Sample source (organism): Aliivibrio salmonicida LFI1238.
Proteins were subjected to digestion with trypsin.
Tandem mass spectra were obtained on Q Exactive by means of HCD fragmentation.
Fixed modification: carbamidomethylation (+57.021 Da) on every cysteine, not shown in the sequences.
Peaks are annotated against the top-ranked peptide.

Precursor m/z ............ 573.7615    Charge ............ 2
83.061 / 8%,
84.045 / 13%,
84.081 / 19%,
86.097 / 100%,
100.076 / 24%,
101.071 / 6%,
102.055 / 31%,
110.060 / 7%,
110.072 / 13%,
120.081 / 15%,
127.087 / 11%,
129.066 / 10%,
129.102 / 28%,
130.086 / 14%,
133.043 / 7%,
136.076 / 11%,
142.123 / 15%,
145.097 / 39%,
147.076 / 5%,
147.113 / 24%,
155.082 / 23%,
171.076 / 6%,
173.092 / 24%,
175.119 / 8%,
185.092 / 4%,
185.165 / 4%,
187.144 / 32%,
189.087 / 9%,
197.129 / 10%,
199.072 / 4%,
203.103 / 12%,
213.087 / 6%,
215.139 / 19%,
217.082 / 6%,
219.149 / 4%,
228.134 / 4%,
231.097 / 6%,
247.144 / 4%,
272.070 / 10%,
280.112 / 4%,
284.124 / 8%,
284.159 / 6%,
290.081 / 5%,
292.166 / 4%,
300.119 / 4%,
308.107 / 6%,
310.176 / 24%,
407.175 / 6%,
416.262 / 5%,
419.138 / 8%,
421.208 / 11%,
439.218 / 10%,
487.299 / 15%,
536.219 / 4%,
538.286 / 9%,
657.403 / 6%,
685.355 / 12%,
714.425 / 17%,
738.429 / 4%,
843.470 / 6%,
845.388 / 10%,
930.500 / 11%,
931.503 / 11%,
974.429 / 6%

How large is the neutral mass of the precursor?
Subtract 1.00728 from the m/z and multiply the result by 2: 1145.508 Da.

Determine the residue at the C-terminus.
It is lysine (K).

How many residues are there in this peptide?
The peptide is 9 residues long.

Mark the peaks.
147.113 → y1
310.176 → y2
439.218 → y3
538.286 → y4
685.355 → y5
845.388 → y6
974.429 → y7
173.092 → b2
129.102 → y1-18
130.086 → y1-17
292.166 → y2-18
421.208 → y3-18
155.082 → b2-18
284.124 → b3-18
145.097 → a2
407.175 → CFV internal
536.219 → ECFV internal
84.045 → imm(E-18)
84.081 → imm(K-17)
102.055 → imm(E)
120.081 → imm(F)
133.043 → imm(C(cam))
136.076 → imm(Y)

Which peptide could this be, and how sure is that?
ATECFVEYK
Conf.: high, 99%
Probable co-eluting peptide: ITSEGGIAAGIR [z=2] - y1 175.119, b2 215.139, y4 416.262, y5 487.299, y7 657.403, y8 714.425, y9 843.470, y10 930.500